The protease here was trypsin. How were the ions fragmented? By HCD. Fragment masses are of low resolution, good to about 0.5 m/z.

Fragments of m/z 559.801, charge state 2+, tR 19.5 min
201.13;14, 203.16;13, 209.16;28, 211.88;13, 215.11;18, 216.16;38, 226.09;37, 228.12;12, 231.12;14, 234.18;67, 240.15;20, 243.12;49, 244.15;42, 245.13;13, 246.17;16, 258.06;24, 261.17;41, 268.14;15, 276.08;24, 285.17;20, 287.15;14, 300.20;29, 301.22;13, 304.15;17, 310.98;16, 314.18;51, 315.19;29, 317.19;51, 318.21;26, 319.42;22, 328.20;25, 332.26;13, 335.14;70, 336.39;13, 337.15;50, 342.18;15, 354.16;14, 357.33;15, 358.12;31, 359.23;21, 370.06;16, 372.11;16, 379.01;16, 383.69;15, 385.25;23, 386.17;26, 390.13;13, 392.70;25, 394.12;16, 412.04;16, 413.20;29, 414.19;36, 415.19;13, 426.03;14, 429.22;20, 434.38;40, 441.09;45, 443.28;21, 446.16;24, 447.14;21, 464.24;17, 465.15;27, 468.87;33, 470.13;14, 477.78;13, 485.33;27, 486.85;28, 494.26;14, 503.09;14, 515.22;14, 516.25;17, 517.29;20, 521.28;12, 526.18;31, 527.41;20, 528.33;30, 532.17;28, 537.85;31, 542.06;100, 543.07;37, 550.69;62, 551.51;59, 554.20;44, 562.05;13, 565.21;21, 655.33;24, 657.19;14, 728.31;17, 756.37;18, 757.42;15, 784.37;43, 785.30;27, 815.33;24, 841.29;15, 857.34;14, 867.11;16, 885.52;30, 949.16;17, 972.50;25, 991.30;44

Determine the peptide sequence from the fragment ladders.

A neutral mass of 1117.587 Da follows from the precursor at m/z 559.801 with charge 2+.

Series: y; read from: C-terminus; start: water plus a proton (19.018):
y2 234.18: +215.16 = a gap that fits K/Q + S, or N + T (order open)
y3 335.14: +100.96 = T
y4 464.24: +129.10 = E
y5 565.21: +100.97 = T
y7 815.33: +250.12 = a gap that fits H + L/I, or S + Y (order open)
From the final y ion to the full peptide (MH+): 303.26 = a gap that fits F + R, or M(+15.99) + R (order open)

b ladder, read from the N-terminal end, beginning with a proton (1.007):
b2 304.15: +303.14 = a gap that fits F + R, or M(+15.99) + R (order open)
b3 441.09: +136.94 = H
b4 554.20: +113.11 = L/I
b5 655.33: +101.13 = T
b6 784.37: +129.04 = E
b7 885.52: +101.15 = T
b8 972.50: +86.98 = S
Mass difference, last b ion to MH+ minus H2O: 128.08 = K/Q

Together the steps give <gap 303.14>HLTETS(K/Q), with each open stretch written as its mass. L is written for L/I.

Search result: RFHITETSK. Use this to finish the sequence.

RF accounts for the 303.14 gap (calc. 303.170).
Peptide mass: 1117.588 Da (calculated).

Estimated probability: 0.99
Peak labels: y2 = 234.18; a2 = 276.08; b2-NH3 = 287.15; b2 = 304.15; y3 = 335.14; a3 = 413.20; b3 = 441.09; y4 = 464.24; precursor-H2O^2 = 550.69; b4 = 554.20; y5 = 565.21; b5 = 655.33; b6 = 784.37; b6+i = 785.30; y7 = 815.33; b7 = 885.52; b8 = 972.50